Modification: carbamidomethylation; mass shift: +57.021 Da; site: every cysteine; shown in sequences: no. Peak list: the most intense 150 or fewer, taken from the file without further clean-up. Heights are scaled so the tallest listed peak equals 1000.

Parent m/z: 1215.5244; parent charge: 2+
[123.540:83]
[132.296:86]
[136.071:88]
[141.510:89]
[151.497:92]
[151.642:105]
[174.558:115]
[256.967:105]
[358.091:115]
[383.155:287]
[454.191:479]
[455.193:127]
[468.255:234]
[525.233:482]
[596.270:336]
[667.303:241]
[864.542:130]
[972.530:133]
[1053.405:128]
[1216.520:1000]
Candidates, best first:
#1 AQ[Ammonia-loss]EAAAAAADGPPAADGEDGQDPHSK - 35%
#2 anything else - 65%
Neutral mass: 2429.034 Da
Identified fragments:
383.155 → b4
454.191 → b5
455.193 → b5 M+1
468.255 → y4
525.233 → b6
596.270 → b7
667.303 → b8

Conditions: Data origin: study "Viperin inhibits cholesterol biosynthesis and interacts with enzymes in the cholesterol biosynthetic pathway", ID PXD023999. Sample organism: Homo sapiens. Conditions of this sample: strain: HEK293T; material: cells; genotype: 3x-FLAG empty vector; treatment: anti-FLAG pull-down; extract: anti-FLAG immunoprecipitation. The protease here was trypsin. Spectra were acquired by HCD fragmentation; the instrument was Orbitrap Fusion.